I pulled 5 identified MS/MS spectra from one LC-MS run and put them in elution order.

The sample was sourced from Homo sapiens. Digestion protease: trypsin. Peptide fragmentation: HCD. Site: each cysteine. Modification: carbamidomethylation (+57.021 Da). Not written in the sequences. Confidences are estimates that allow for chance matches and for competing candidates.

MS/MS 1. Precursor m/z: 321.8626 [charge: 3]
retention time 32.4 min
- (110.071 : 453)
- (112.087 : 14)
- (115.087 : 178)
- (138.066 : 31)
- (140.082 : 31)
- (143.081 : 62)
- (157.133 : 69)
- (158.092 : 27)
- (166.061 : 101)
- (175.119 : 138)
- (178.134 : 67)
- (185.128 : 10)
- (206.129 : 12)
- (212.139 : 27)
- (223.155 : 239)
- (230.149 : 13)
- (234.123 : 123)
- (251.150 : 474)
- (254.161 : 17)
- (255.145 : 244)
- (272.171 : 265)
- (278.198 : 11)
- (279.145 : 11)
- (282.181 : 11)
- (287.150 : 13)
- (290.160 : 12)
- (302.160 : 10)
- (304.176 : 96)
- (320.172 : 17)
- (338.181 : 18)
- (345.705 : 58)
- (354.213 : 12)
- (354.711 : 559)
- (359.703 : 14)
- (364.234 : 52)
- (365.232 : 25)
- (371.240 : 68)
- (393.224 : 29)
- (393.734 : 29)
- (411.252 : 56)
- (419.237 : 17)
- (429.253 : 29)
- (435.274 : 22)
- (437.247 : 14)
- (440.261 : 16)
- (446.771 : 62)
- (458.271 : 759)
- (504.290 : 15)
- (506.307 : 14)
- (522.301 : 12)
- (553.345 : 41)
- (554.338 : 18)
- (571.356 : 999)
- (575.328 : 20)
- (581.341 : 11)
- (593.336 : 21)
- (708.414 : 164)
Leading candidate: AALHLSVPR
Conf.: 99%
Formula: C43H74N14O11 | Precursor error: -0.2 ppm | Cleavages seen: 8 of 8 | Protein match: Glutamine amidotransferase-like class 1 domain-containing protein 3, mitochondrial (GATD3, P0DPI2) | Order taken from the database: none
Assigned peaks:
| m/z | ion |
|---|---|
| 175.119 | y1 |
| 272.171 | y2 |
| 371.240 | y3 |
| 458.271 | y4 |
| 571.356 | y5 |
| 708.414 | y6 |
| 354.711 | y6++ |
| 411.252 | y7++ |
| 446.771 | y8++ |
| 143.081 | b2 |
| 393.224 | b4 |
| 506.307 | b5 |
| 593.336 | b6 |
| 158.092 | y1-NH3 |
| 254.161 | y2-H2O |
| 255.145 | y2-NH3 |
| 354.213 | y3-NH3 |
| 440.261 | y4-H2O |
| 553.345 | y5-H2O |
| 345.705 | y6-H2O++ |
| 575.328 | b6-H2O |
| 115.087 | a2 |
| 365.232 | a4 |
| 157.133 | int(AL-CO) |
| 185.128 | int(AL) |
| 223.155 | int(LH-CO) |
| 251.150 | int(LH) |
| 320.172 | int(HLS-H2O) |
| 338.181 | int(HLS) |
| 364.234 | int(LHL) |
| 435.274 | int(ALHL) |
| 437.247 | int(HLSV) |
| 110.071 | imm(H) |
| 112.087 | imm(R-NH3) |

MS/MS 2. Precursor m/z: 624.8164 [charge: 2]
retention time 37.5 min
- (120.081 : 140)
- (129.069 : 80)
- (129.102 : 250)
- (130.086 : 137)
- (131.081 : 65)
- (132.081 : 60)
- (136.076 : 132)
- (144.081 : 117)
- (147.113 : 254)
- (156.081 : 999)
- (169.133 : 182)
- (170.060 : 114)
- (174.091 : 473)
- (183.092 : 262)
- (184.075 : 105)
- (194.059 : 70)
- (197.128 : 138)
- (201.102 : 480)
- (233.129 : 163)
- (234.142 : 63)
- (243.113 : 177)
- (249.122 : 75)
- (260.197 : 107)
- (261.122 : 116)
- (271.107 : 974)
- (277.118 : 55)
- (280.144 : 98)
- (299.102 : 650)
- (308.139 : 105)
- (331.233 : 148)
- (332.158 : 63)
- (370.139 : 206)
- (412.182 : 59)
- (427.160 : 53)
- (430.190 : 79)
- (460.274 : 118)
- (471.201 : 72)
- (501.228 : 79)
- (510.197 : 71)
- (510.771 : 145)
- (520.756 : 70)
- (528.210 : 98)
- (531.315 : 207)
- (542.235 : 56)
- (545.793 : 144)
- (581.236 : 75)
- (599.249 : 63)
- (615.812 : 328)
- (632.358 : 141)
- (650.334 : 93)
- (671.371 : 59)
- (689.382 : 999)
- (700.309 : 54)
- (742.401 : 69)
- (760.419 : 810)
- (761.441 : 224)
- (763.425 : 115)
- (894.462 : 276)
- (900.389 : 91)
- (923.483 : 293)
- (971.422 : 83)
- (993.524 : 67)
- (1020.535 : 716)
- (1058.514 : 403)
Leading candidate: (ac)-WPYAGTAEAIK
Conf.: 99%
Formula: C59H85N13O17 | Precursor error: -0.3 ppm | Cleavages seen: 10 of 10 | Protein match: Glutamine amidotransferase-like class 1 domain-containing protein 3, mitochondrial (GATD3, P0DPI2) | Order taken from the database: none
Assigned peaks:
| m/z | ion |
|---|---|
| 147.113 | y1 |
| 260.197 | y2 |
| 331.233 | y3 |
| 460.274 | y4 |
| 531.315 | y5 |
| 632.358 | y6 |
| 689.382 | y7 |
| 760.419 | y8 |
| 923.483 | y9 |
| 1020.535 | y10 |
| 510.771 | y10++ |
| 129.102 | y1-H2O |
| 130.086 | y1-NH3 |
| 671.371 | y7-H2O |
| 742.401 | y8-H2O |
| 308.139 | b2-H2O |
| 471.201 | b3-H2O |
| 542.235 | b4-H2O |
| 700.309 | b6-H2O |
| 900.389 | b8-H2O |
| 971.422 | b9-H2O |
| 201.102 | a1 |
| 615.812 | parent-H2O++ |
| 233.129 | int(PY-CO) |
| 261.122 | int(PY) |
| 332.158 | int(PYA) |
| 136.076 | imm(Y) |

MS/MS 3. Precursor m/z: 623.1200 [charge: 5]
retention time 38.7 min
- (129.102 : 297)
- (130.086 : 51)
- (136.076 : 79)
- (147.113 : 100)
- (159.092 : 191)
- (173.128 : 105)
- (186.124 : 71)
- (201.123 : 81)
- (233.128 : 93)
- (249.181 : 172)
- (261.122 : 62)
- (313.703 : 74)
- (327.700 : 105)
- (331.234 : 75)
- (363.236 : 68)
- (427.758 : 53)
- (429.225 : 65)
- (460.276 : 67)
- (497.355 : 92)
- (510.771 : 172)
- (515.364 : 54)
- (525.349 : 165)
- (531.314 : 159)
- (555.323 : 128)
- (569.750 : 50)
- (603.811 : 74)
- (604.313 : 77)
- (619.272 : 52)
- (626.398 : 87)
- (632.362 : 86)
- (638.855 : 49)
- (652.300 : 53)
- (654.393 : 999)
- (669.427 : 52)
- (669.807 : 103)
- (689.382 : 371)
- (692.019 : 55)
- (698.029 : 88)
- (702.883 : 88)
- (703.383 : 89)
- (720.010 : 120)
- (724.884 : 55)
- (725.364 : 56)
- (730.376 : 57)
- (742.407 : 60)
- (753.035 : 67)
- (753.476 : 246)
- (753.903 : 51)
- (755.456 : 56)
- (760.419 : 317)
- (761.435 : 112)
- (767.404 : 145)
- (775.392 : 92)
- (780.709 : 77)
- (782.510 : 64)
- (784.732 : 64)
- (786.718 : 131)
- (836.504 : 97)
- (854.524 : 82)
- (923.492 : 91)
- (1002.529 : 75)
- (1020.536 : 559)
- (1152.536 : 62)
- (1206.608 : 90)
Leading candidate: VLRGVEVTVGHEQEEGGKWPYAGTAEAIK at M+1
Conf.: 85%
Other candidates: VLRGVEVTVGHEQ(deam)EEGGKWPYAGTAEAIK (5%)
Formula: C138H216N38O44 | Cleavages seen: 18 of 28 | Protein match: Glutamine amidotransferase-like class 1 domain-containing protein 3, mitochondrial (GATD3, P0DPI2) | Order taken from the database: V1-V5, G10-E12, G16-K18, P20-Y21, A27-I28
Assigned peaks under the best match:
| m/z | ion |
|---|---|
| 147.113 | y1 |
| 331.234 | y3 |
| 460.276 | y4 |
| 531.314 | y5 |
| 632.362 | y6 |
| 689.382 | y7 |
| 760.419 | y8 |
| 1020.536 | y10 |
| 510.771 | y10++ |
| 1206.608 | y11 |
| 603.811 | y11++ |
| 724.884 | y14++ |
| 720.010 | y20+++ |
| 753.035 | y21+++ |
| 786.718 | y22+++ |
| 525.349 | b5 |
| 654.393 | b6 |
| 327.700 | b6++ |
| 427.758 | b8++ |
| 638.855 | b12++ |
| 702.883 | b13++ |
| 767.404 | b14++ |
| 129.102 | y1-H2O |
| 130.086 | y1-NH3 |
| 742.407 | y8-H2O |
| 1002.529 | y10-H2O |
| 836.504 | b8-H2O |
| 497.355 | a5 |
| 626.398 | a6 |
| 173.128 | int(VT-CO) |
| 186.124 | int(GK) |
| 201.123 | int(VT) |
| 233.128 | int(PY-CO) |
| 261.122 | int(PY) |
| 429.225 | int(GGKW) |
| 136.076 | imm(Y) |
| 159.092 | imm(W) |
| 604.313 | y11++ 13C |
| 703.383 | b13++ 13C |

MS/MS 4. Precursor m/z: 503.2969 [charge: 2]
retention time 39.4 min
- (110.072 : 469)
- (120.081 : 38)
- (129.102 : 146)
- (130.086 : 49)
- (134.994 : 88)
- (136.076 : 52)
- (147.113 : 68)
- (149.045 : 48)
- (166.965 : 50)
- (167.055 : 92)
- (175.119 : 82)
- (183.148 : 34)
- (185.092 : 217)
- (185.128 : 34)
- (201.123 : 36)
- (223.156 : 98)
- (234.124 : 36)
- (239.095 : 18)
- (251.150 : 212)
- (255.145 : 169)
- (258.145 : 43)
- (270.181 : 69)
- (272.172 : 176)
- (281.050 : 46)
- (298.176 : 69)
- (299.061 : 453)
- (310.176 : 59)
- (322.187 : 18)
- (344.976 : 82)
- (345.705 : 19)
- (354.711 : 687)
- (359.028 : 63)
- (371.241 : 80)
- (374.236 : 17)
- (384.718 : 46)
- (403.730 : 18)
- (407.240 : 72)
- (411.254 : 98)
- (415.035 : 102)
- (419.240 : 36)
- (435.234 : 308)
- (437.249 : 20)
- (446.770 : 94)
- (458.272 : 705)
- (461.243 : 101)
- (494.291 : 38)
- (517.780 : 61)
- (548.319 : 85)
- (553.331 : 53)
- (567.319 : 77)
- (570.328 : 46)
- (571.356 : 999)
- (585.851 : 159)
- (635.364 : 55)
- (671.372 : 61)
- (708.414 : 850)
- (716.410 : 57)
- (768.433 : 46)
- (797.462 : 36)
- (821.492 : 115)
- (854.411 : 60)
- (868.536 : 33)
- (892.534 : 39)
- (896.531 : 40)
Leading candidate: (ac)-AALHLSVPR
Conf.: 99%
Formula: C45H76N14O12 | Precursor error: +2.5 ppm | Cleavages seen: 8 of 8 | Protein match: Glutamine amidotransferase-like class 1 domain-containing protein 3, mitochondrial (GATD3, P0DPI2) | Order taken from the database: none
Assigned peaks:
| m/z | ion |
|---|---|
| 175.119 | y1 |
| 272.172 | y2 |
| 371.241 | y3 |
| 458.272 | y4 |
| 571.356 | y5 |
| 708.414 | y6 |
| 354.711 | y6++ |
| 821.492 | y7 |
| 411.254 | y7++ |
| 892.534 | y8 |
| 446.770 | y8++ |
| 185.092 | b2 |
| 298.176 | b3 |
| 435.234 | b4 |
| 548.319 | b5 |
| 255.145 | y2-NH3 |
| 345.705 | y6-H2O++ |
| 716.410 | b7-H2O |
| 270.181 | a3 |
| 407.240 | a4 |
| 494.291 | parent-H2O++ |
| 185.128 | int(AL) |
| 201.123 | int(LS) |
| 223.156 | int(LH-CO) |
| 251.150 | int(LH) |
| 322.187 | int(ALH) |
| 437.249 | int(HLSV) |
| 110.072 | imm(H) |

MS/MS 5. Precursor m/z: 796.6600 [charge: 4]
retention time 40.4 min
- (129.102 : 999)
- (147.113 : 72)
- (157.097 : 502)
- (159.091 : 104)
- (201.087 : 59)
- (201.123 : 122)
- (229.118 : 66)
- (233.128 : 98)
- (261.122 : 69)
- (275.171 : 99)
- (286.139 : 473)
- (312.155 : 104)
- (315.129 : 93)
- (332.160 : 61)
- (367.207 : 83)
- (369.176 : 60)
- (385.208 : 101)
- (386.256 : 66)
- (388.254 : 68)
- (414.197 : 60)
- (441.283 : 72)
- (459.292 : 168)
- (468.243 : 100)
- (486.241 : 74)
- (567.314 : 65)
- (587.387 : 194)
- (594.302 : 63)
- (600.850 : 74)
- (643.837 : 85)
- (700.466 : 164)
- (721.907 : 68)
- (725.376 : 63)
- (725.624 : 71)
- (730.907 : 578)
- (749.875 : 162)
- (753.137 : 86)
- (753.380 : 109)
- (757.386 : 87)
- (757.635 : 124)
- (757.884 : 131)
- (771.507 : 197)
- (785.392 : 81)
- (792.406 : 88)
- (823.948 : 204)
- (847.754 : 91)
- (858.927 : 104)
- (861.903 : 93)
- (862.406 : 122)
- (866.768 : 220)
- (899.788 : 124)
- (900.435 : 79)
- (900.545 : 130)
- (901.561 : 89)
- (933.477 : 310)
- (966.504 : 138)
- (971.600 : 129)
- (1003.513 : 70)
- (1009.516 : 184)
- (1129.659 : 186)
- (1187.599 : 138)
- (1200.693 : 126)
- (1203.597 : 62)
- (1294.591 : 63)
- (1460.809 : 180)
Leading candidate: GVEVTVGHEQEEGGKWPYAGTAEAIKALGAK at M+1
Conf.: 90%
Formula: C141H220N38O46 | Cleavages seen: 19 of 30 | Protein match: Glutamine amidotransferase-like class 1 domain-containing protein 3, mitochondrial (GATD3, P0DPI2) | Order taken from the database: G1-V2, H8-E12, G13-K15, P17-Y18, G20-A22, G29-A30
Assigned peaks:
| m/z | ion |
|---|---|
| 147.113 | y1 |
| 275.171 | y3 |
| 388.254 | y4 |
| 459.292 | y5 |
| 587.387 | y6 |
| 700.466 | y7 |
| 771.507 | y8 |
| 386.256 | y8++ |
| 900.545 | y9 |
| 1129.659 | y12 |
| 1200.693 | y13 |
| 600.850 | y13++ |
| 1460.809 | y15 |
| 730.907 | y15++ |
| 823.948 | y16++ |
| 847.754 | y24+++ |
| 866.768 | y25+++ |
| 899.788 | y26+++ |
| 933.477 | y27+++ |
| 966.504 | y28+++ |
| 1009.516 | y29+++ |
| 757.386 | y29++++ |
| 157.097 | b2 |
| 286.139 | b3 |
| 385.208 | b4 |
| 1294.591 | b12 |
| 861.903 | b16++ |
| 201.123 | y2-NH3 |
| 721.907 | y15-H2O++ |
| 468.243 | b5-H2O |
| 567.314 | b6-H2O |
| 129.102 | a2 |
| 201.087 | int(AE) |
| 229.118 | int(VE) |
| 233.128 | int(PY-CO) |
| 261.122 | int(PY) |
| 332.160 | int(PYA) |
| 159.091 | imm(W) |
| 757.635 | y29++++ 13C |
| 757.884 | y29++++ 13C2 |
| 862.406 | b16++ 13C |